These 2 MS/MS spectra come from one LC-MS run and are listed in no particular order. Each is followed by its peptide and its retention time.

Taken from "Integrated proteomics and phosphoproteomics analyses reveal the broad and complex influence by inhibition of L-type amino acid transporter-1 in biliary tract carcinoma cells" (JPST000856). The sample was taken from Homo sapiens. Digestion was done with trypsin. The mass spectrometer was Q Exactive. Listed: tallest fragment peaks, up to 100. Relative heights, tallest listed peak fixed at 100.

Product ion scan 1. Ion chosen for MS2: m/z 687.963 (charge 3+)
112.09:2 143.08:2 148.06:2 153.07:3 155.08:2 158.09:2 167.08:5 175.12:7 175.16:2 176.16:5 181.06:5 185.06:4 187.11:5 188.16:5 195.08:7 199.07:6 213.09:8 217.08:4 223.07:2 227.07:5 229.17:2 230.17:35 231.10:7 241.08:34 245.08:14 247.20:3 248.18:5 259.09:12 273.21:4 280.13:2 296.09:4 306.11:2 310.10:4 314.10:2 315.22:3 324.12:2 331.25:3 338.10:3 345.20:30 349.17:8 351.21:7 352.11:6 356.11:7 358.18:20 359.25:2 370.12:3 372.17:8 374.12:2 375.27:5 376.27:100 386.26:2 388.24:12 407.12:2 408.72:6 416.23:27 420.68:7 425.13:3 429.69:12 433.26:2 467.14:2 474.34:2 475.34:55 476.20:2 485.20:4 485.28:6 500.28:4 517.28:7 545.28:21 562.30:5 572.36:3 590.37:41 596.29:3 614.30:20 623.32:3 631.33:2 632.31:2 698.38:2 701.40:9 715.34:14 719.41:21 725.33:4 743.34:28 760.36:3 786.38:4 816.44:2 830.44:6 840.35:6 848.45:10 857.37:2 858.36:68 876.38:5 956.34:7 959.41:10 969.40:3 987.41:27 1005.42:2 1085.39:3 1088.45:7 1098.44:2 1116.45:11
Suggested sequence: [+229.1629]-DAES[+79.9663]EDEEEEDVK[+229.1629] - 99%
Identified fragments: 217.08 (int ED-CO), 227.07 (int ED-H2O), 230.17 (tag ion), 231.10 (int EE-CO), 241.08 (int EE-H2O), 245.08 (int ED), 259.09 (int EE), 345.20 (b1), 356.11 (int EDE-H2O), 359.25 (y1-NH3), 374.12 (int EDE), 376.27 (y1), 388.24 (a2), 416.23 (b2), 475.34 (y2), 517.28 (a3), 545.28 (b3), 572.36 (y3-H2O), 590.37 (y3), 614.30 (b4-H3PO4), 701.40 (y4-H2O), 719.41 (y4), 743.34 (b5-H3PO4), 830.44 (y5-H2O), 848.45 (y5), 858.36 (b6-H3PO4), 956.34 (b6), 987.41 (b7-H3PO4), 1085.39 (b7), 1116.45 (b8-H3PO4)
Retention time: 49.1 min

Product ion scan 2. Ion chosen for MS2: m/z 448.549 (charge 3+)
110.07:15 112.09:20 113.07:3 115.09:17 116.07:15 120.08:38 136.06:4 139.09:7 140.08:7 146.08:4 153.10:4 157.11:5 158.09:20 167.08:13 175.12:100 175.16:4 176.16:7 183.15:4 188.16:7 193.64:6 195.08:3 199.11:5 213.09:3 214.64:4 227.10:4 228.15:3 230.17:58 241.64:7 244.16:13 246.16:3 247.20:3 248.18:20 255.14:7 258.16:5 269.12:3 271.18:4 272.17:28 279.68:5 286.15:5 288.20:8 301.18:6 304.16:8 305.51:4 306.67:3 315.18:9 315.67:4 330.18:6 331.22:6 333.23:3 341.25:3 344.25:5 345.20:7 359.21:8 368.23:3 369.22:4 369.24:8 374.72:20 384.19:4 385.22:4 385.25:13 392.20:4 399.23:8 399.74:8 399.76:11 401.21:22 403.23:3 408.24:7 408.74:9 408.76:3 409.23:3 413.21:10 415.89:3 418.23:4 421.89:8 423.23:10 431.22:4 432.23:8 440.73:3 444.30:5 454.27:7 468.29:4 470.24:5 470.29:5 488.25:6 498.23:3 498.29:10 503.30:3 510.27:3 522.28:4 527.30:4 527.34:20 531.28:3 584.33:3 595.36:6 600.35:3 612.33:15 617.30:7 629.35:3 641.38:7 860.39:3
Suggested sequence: [+229.1629]-RENFS[+79.9663]PER - 99%
Identified fragments: 112.09 (immonium R-NH3), 120.08 (immonium F), 157.11 (y1-H2O), 158.09 (y1-NH3), 175.12 (y1), 193.64 (b1²⁺), 230.17 (tag ion), 258.16 (b2²⁺), 286.15 (y2-H2O), 304.16 (y2), 306.67 (b3-NH3²⁺), 315.18 (b3²⁺), 384.19 (y3-NH3), 401.21 (y3), 415.89 (p-H3PO4³⁺), 423.23 (b5-H3PO4²⁺), 470.24 (y4-H3PO4), 498.29 (b2-NH3), 612.33 (b3-NH3), 617.30 (y5-H3PO4), 629.35 (b3), 860.39 (y7-H3PO4)
Retention time: 37.1 min